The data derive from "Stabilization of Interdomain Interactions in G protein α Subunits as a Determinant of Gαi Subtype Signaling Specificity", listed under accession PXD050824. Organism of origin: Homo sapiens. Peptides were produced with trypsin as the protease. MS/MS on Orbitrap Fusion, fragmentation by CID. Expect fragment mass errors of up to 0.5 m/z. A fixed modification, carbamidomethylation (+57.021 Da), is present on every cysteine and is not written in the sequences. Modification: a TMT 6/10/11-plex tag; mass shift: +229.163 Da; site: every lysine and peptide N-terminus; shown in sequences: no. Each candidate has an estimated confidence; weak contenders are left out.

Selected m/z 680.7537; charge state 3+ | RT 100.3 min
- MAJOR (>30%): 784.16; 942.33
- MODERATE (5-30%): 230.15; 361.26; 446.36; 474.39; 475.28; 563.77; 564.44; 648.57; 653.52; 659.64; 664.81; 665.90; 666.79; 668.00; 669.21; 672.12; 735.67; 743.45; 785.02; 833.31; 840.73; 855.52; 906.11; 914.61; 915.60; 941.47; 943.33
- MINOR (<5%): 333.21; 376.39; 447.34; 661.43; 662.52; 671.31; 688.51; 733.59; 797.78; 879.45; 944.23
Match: MIPPTKPEIQAK - 0.99
Mods: only the fixed ones
Explained intensity: 57%
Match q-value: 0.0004
Species: Homo sapiens
Observed mass: 2039.239 Da
Stretches of unproven order: P4-K6, P7-E8
Fragment ions: 333.21 = a1 | 361.26 = b1 | 376.39 = y1 | 446.36 = a2 | 474.39 = b2 | 475.28 = b2 iso1 | 563.77 = b6²⁺ | 668.00 = b8-H2O²⁺ | 688.51 = y4 | 733.59 = b9²⁺ | 735.67 = y9²⁺ | 784.16 = y10²⁺ | 797.78 = b10²⁺ | 833.31 = b11²⁺ | 840.73 = y11²⁺ | 914.61 = y6 | 915.60 = y6 iso1